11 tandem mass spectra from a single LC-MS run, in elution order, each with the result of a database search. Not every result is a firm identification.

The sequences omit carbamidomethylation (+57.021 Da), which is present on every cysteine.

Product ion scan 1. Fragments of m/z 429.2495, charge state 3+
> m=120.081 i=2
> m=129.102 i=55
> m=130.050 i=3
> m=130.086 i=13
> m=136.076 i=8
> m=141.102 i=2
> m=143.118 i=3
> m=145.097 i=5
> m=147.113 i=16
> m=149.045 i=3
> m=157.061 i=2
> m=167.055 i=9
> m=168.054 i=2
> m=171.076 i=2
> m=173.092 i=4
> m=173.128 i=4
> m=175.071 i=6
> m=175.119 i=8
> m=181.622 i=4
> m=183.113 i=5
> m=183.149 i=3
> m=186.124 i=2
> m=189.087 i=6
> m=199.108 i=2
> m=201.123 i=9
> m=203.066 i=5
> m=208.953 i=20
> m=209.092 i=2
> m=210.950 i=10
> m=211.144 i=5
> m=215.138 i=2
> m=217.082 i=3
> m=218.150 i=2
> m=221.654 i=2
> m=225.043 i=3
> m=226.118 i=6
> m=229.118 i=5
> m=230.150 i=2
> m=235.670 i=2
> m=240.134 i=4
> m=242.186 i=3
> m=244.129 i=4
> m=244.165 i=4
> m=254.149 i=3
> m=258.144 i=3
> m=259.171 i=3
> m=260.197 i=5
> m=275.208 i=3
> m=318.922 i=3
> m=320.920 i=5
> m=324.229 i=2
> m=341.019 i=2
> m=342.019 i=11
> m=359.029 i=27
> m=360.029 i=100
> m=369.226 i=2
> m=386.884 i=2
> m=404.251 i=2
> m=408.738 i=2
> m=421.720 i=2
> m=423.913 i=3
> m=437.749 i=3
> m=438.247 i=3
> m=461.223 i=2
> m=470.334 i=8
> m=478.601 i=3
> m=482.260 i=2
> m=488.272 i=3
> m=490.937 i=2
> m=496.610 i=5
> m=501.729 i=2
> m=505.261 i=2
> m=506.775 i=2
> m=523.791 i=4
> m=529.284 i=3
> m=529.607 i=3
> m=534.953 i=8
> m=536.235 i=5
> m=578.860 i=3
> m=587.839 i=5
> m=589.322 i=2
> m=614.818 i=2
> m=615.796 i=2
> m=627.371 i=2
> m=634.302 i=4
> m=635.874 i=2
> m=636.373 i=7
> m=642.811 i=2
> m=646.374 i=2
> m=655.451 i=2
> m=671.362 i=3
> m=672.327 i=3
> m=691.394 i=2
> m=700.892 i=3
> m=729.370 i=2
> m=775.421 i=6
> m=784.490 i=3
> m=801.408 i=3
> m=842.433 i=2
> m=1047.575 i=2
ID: no confident match

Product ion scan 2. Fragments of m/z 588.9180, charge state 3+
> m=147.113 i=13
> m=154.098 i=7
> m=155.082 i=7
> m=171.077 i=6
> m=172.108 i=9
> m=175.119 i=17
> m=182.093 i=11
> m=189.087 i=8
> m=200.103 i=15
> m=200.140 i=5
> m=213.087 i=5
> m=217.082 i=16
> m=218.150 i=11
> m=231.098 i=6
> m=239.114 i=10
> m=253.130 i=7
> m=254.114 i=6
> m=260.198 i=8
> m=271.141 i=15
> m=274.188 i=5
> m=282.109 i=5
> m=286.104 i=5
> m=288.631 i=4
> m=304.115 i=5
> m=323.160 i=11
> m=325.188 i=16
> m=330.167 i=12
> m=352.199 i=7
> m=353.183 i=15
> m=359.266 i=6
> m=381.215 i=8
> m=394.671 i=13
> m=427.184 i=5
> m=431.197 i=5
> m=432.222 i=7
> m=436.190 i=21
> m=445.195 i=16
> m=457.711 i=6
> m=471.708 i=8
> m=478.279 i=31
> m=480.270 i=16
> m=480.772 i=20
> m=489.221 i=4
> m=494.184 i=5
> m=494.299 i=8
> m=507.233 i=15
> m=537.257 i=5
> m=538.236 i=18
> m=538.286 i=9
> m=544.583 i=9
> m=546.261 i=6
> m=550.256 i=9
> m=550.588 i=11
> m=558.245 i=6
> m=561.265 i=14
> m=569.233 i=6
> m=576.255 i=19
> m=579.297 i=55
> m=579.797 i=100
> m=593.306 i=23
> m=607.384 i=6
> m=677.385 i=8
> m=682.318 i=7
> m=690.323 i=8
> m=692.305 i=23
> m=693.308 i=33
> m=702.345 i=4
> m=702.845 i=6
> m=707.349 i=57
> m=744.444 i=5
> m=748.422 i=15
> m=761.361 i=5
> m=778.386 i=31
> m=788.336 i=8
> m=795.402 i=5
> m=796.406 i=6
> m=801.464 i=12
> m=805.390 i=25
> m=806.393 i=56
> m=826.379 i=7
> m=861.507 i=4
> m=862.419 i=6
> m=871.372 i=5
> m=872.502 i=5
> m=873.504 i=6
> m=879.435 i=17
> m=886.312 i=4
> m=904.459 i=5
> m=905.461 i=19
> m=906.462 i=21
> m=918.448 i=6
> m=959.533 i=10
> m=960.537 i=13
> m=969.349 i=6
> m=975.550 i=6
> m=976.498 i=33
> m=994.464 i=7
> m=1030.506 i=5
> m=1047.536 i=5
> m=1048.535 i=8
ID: unassigned
A peptide near this m/z would explain some peaks: QAAVLMEQER, charge 2, m/z 587.80; its peaks: 175.12 (y1), 200.10 (b2), 271.14 (b3), 432.22 (y3), 561.27 (y4), 692.31 (y5), 805.39 (y6), 904.46 (y7)

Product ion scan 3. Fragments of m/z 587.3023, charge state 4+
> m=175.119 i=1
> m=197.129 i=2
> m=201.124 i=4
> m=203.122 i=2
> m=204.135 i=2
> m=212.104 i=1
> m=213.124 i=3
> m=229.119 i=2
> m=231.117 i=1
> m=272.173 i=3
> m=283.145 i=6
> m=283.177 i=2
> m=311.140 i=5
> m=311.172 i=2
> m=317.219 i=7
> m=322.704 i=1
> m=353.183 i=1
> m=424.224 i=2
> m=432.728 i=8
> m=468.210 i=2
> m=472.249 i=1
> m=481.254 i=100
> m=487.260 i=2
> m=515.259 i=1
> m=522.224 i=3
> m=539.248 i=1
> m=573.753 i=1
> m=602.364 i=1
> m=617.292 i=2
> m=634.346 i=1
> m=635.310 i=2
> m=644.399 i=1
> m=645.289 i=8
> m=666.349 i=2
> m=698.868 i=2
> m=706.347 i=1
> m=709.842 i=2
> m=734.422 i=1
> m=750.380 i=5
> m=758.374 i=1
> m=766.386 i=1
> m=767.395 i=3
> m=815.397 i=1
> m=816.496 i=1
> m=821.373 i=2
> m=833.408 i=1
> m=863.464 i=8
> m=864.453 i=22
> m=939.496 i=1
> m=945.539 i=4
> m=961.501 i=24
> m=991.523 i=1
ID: unidentified

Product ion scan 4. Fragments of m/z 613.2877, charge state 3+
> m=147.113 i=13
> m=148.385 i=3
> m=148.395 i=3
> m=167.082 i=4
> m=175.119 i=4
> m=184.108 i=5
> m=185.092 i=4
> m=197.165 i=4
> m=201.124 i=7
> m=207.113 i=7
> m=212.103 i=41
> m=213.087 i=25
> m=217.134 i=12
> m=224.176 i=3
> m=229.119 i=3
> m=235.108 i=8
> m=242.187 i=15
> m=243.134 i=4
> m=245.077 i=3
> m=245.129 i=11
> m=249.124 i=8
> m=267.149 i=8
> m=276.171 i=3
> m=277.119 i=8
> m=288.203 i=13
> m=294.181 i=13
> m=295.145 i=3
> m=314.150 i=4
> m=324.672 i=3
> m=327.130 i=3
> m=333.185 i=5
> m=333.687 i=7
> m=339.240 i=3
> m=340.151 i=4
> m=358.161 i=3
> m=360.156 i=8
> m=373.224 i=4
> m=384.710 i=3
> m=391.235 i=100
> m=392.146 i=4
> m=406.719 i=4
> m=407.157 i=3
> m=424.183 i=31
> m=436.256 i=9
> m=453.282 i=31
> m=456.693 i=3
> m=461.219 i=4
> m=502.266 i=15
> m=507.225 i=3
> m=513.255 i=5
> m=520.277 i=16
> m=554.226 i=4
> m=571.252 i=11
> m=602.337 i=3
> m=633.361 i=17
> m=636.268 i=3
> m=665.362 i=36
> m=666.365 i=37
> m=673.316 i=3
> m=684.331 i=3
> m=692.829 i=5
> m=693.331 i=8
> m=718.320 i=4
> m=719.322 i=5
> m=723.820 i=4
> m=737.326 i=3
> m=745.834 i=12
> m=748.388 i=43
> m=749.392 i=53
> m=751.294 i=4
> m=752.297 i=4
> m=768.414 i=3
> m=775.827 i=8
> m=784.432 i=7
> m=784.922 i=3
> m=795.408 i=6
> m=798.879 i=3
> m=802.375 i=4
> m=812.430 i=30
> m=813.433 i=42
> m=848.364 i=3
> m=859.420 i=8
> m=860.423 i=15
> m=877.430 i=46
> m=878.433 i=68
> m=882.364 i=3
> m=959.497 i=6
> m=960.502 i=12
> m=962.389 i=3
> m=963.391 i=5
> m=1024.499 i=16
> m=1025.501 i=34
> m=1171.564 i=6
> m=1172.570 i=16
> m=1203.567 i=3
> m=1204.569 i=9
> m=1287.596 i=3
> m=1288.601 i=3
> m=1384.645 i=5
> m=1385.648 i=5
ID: unknown
A peptide near this m/z would explain some peaks: KIPNPDFFEDLEPFK, charge 3, m/z 612.65; its peaks: 147.11 (y1), 242.19 (b2), 294.18 (y2), 339.24 (b3), 391.24 (y3), 453.28 (b4), 520.28 (y4), 633.36 (y5), 665.36 (b6), 748.39 (y6), 812.43 (b7), 877.43 (y7), 959.50 (b8), 1024.50 (y8), 1171.56 (y9), 1203.57 (b10)

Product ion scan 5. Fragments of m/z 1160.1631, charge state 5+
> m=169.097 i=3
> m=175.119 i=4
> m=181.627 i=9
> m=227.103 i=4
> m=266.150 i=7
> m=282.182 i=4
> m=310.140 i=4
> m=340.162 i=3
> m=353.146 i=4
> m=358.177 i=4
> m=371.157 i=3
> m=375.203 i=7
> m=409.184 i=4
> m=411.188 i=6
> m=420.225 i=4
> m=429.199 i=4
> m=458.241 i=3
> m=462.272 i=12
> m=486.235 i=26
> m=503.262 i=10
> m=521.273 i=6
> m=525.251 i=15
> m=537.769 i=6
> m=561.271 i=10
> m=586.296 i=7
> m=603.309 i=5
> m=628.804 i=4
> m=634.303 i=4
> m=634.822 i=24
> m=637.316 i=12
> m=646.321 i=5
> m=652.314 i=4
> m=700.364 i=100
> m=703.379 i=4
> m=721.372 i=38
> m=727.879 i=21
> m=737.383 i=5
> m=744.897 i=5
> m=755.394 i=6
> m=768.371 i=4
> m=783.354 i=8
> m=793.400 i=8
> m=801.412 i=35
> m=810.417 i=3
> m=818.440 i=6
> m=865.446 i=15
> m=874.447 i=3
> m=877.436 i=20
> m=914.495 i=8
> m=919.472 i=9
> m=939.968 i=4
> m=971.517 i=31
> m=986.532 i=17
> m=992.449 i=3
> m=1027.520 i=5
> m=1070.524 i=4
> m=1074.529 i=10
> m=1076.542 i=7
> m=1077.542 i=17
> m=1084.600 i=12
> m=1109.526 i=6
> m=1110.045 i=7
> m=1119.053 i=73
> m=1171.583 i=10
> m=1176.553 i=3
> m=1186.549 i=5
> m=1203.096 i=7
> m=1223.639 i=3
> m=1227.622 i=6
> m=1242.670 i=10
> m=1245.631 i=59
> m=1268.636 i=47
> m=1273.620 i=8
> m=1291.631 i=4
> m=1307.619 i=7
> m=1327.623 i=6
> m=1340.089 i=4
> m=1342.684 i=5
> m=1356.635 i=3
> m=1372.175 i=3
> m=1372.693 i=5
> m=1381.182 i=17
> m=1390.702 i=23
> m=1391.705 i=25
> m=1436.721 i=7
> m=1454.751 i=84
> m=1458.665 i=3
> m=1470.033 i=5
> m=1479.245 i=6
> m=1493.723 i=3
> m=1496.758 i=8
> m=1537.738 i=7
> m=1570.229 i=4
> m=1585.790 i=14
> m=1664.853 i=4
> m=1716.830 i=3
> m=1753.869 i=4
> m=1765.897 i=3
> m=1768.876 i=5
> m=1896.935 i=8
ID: none found

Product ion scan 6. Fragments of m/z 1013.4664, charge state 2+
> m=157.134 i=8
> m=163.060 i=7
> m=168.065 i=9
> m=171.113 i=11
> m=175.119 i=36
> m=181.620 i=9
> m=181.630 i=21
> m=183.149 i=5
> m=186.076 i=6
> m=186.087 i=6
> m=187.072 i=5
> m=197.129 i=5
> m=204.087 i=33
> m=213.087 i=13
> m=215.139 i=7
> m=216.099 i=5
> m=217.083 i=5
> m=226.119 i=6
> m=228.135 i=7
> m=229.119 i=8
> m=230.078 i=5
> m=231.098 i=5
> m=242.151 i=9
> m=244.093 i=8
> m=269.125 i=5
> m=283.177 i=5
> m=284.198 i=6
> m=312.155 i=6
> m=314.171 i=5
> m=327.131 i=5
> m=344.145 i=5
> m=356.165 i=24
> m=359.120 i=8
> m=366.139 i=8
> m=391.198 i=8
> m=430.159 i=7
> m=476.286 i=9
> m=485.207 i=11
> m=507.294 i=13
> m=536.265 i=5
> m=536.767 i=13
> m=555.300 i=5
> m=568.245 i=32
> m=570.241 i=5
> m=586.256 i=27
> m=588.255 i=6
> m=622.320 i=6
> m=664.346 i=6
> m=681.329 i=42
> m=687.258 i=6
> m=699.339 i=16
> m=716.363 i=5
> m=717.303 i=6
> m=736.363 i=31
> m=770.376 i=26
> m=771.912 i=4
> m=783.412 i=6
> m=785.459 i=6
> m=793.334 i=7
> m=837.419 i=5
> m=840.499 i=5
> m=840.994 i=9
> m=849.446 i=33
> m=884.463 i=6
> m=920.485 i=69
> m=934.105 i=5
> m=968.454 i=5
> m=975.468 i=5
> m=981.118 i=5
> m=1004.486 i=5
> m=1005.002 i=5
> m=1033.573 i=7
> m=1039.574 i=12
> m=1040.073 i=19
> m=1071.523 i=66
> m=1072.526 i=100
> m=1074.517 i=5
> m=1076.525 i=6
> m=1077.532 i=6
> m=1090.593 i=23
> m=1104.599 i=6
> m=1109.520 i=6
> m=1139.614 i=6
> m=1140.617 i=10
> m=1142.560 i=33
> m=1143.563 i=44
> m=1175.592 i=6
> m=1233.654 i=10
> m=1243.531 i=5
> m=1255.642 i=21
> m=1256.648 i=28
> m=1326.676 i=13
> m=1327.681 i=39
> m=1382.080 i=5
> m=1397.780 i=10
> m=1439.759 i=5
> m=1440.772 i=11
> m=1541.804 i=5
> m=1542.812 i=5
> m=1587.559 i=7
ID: no reliable match

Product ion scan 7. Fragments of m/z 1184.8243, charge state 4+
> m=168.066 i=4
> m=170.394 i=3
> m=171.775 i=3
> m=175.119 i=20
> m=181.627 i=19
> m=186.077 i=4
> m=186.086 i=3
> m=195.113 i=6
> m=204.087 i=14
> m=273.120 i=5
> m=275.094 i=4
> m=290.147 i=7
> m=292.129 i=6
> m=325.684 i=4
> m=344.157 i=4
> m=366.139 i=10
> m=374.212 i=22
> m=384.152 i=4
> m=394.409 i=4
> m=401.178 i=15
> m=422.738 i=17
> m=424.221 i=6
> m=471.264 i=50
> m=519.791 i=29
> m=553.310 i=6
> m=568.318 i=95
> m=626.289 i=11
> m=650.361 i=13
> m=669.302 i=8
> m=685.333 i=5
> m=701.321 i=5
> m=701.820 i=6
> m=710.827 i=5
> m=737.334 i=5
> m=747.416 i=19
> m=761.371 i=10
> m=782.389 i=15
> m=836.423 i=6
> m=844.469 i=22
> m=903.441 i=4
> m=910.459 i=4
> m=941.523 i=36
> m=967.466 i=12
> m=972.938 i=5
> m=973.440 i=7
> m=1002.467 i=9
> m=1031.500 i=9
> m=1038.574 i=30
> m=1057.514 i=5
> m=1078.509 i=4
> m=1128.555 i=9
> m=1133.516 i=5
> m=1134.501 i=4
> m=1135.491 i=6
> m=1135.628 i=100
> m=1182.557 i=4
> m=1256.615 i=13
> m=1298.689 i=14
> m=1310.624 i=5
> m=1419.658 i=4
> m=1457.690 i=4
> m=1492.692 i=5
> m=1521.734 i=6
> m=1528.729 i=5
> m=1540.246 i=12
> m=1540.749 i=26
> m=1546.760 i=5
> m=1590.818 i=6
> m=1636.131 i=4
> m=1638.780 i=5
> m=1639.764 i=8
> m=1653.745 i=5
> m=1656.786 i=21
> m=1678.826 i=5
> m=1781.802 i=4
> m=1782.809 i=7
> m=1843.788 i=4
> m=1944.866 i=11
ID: unidentified

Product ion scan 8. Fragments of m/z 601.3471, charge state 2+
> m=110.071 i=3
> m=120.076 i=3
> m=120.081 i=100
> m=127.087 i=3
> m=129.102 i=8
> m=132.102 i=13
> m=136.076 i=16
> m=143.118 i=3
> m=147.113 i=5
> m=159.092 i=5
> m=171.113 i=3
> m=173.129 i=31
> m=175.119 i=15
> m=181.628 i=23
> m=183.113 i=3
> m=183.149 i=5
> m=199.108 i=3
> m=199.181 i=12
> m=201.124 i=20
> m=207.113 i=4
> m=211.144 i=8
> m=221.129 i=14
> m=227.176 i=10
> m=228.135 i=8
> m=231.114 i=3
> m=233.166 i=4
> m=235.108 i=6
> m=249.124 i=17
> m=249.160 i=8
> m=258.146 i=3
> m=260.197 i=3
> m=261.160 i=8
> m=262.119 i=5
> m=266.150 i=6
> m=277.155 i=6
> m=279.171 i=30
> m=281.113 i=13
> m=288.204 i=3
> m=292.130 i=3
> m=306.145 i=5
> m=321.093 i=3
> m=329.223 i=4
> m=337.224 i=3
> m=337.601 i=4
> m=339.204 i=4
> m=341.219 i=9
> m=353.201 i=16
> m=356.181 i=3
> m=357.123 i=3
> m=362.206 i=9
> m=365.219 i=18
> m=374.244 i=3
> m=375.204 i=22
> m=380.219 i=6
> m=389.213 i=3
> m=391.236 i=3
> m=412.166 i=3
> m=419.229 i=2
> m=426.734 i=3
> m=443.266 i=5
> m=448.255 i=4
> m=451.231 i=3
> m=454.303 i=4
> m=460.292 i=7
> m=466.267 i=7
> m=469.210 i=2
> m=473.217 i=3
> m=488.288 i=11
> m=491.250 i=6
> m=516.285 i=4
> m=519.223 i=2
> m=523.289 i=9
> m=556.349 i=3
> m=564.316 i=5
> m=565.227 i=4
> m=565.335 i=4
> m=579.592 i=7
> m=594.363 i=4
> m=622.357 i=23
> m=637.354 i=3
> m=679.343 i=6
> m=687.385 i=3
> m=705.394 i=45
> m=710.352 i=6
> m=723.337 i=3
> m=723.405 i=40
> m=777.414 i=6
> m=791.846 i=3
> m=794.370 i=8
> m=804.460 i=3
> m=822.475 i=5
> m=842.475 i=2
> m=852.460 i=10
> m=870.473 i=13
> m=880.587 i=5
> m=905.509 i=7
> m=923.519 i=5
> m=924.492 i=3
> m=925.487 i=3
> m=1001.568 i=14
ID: unknown

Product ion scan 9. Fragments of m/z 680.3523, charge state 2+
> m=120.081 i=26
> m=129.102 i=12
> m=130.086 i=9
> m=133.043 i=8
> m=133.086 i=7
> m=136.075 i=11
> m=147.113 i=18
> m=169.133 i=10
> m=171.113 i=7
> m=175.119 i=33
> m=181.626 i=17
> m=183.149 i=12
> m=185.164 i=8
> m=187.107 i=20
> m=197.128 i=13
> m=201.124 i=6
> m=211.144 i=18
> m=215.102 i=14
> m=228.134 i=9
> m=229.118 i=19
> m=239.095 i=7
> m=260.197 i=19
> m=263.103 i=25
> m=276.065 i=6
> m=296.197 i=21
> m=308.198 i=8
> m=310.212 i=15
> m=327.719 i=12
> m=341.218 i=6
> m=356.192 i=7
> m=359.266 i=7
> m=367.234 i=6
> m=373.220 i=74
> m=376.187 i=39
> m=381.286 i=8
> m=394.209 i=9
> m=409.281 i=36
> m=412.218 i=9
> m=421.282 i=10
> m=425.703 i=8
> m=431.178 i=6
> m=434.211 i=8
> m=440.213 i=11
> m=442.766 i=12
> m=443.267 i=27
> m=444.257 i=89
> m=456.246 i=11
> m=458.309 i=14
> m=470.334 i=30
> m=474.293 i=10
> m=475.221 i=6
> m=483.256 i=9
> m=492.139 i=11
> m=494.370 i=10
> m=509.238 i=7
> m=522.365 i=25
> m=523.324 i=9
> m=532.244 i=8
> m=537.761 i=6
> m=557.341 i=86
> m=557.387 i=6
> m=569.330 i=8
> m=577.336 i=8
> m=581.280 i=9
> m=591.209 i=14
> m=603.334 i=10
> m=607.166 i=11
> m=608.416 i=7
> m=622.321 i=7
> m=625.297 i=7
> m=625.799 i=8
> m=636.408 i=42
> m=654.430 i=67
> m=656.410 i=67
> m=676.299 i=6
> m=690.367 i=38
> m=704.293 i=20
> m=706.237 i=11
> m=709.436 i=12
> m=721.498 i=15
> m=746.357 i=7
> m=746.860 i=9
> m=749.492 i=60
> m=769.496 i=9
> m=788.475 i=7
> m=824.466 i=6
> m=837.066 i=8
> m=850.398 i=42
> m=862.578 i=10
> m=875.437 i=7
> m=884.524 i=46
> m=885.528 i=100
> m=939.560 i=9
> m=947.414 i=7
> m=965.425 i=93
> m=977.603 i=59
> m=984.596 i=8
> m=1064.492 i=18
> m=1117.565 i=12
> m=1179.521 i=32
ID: none found
A peptide near this m/z would explain some peaks: LPVVIGGLLDVDCSEDVIK, charge 3, m/z 681.04; its peaks: 147.11 (y1), 211.14 (b2), 260.20 (y2), 310.21 (b3), 359.27 (y3), 409.28 (b4), 474.29 (y4), 522.37 (b5), 603.33 (y5), 636.41 (b7), 690.37 (y6), 749.49 (b8), 850.40 (y7), 862.58 (b9), 965.43 (y8), 977.60 (b10), 1064.49 (y9), 1179.52 (y10)

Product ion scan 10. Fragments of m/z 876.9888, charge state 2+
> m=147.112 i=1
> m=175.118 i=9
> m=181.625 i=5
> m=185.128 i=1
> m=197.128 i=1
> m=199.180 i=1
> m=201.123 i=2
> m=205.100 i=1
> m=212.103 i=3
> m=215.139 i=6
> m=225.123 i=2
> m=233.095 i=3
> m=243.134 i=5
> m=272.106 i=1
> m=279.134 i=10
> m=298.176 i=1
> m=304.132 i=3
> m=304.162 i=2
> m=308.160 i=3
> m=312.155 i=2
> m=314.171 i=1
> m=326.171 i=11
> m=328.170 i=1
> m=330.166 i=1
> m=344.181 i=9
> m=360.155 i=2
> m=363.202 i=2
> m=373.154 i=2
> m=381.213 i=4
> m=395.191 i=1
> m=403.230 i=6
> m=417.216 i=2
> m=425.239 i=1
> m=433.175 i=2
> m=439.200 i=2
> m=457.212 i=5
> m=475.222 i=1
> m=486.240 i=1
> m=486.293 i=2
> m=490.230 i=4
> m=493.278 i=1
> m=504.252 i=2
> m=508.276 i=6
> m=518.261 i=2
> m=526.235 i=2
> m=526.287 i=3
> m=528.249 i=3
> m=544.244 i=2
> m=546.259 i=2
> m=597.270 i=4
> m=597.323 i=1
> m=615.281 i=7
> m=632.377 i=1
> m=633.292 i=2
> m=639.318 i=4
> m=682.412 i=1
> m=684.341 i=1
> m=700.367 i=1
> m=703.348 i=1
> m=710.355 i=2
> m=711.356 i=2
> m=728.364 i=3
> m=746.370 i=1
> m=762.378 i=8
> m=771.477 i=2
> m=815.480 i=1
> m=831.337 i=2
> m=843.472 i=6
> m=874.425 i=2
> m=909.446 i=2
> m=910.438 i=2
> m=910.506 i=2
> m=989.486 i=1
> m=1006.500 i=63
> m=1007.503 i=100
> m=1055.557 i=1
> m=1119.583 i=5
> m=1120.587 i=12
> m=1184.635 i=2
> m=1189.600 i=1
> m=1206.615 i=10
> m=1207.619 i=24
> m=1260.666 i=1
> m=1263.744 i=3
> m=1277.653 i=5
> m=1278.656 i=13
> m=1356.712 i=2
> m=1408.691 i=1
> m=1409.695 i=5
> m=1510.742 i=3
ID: no confident match
A peptide near this m/z would explain some peaks: ELTMASLPFPFDVER, charge 2, m/z 876.44; its peaks: 175.12 (y1), 243.13 (b2), 304.16 (y2), 344.18 (b3), 403.23 (y3), 475.22 (b4), 518.26 (y4), 546.26 (b5), 633.29 (b6), 762.38 (y6), 909.45 (y7), 1006.50 (y8), 1119.58 (y9), 1206.62 (y10), 1277.65 (y11), 1408.69 (y12)

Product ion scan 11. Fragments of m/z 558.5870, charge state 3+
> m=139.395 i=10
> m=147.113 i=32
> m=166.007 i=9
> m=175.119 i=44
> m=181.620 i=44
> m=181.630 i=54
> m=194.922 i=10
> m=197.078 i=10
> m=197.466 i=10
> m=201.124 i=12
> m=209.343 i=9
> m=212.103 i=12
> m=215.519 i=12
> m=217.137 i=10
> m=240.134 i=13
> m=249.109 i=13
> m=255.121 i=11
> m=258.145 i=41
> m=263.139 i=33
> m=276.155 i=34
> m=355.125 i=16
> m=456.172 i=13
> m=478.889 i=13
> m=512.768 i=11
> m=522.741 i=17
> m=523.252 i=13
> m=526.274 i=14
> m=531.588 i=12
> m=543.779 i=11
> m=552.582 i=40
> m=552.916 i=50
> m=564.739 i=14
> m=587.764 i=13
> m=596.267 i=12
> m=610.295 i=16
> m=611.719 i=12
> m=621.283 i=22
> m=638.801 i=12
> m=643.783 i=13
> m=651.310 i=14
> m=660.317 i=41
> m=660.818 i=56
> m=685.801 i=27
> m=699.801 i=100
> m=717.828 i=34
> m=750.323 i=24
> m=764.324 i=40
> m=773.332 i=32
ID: no confident match

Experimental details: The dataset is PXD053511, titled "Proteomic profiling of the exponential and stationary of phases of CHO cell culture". The origin of the sample is Cricetulus griseus. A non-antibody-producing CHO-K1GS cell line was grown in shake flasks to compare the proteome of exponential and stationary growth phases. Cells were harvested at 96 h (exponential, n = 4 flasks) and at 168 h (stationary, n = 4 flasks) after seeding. Conditions of this sample: strain: CHO-K1GS (non-antibody producing); material: cell pellet; medium: CD FortiCHO with 4 mM L-glutamine; treatment: cycloheximide before harvest; dose: 100 µg/ml for 5 min; time: 96 h (exponential phase). Proteins were proteolysed with trypsin. Spectra were recorded on Orbitrap Eclipse using HCD fragmentation.